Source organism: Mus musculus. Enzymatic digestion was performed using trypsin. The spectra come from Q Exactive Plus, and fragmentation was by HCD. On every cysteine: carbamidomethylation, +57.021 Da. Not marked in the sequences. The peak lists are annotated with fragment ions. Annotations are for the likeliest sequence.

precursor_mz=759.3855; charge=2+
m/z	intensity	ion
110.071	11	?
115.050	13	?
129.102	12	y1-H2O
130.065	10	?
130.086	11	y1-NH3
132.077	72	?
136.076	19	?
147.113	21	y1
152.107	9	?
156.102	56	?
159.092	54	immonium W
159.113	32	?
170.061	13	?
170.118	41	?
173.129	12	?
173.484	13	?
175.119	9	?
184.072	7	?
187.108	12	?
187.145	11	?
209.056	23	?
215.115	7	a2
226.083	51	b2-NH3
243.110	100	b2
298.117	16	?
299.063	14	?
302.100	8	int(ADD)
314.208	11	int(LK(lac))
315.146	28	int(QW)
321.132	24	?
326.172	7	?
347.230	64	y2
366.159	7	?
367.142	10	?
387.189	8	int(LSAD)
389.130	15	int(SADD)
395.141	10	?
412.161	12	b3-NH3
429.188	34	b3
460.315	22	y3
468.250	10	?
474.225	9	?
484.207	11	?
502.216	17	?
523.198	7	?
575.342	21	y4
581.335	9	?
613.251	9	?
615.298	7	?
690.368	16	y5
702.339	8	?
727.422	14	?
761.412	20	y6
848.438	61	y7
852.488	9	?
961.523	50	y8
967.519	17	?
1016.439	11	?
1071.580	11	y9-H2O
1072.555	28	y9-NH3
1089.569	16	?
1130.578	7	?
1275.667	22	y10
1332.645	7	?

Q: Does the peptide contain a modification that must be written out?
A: Yes: lactylation on K11.

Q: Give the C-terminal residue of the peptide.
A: The residue is lysine (K).

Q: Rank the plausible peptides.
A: {"NQWQLSADDLK(lac)K": 0.90}

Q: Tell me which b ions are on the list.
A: b2 and b3.

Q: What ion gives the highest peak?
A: m/z 243.110 is identified as b2, representing the first 2 residues (NQ), charge 1+.

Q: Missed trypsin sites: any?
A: The peptide contains none.

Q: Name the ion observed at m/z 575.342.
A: The peak at m/z 575.342 comes from y4, that is, the last 4 residues (DLKK), charge 1+.